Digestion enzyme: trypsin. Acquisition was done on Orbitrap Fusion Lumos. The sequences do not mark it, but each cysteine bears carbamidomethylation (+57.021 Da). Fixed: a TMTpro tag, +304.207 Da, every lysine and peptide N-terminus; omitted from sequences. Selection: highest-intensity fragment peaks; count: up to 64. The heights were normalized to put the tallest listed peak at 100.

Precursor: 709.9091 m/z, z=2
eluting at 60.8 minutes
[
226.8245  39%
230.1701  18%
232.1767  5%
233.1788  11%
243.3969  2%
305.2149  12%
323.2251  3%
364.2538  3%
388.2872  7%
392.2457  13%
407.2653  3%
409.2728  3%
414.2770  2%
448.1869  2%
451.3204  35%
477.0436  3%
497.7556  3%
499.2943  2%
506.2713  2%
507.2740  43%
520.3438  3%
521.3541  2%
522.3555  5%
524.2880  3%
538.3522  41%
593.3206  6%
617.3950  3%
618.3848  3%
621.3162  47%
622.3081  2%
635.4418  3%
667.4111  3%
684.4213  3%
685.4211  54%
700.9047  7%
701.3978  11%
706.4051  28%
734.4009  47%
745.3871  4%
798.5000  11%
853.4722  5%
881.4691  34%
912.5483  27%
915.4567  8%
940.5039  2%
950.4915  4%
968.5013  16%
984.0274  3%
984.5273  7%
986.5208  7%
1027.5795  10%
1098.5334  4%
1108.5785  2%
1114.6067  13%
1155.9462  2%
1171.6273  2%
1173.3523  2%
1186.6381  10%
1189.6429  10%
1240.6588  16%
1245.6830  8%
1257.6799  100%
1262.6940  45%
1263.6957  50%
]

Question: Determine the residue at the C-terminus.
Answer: It is lysine (K).

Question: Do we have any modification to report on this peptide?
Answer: No, nothing to report.

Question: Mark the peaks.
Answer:
y1 +K 451.3204
y2 +S 538.3522
y3 +F 685.4211
y4 +I 798.5000
y5 +N 912.5483
y6 +D 1027.5795
b1 +S 392.2457
b2 +D 507.2740
b3 +N 621.3162
b4 +I 734.4009
b5 +F 881.4691
b6 +S 968.5013
y2-H2O 520.3438
y3-H2O 667.4111
b6-H2O 950.4915
a1 364.2538
a3 593.3206
a4 706.4051
a5 853.4722
a6 940.5039
precursor-H2O++ 700.9047
precursor-NH3++ 701.3978
intact tag 305.2149

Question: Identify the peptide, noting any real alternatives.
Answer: SDNIFSK - 0.99

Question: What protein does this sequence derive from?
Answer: Nitroreductase family protein (Bd2149, Q6ML69), residues 2 to 8.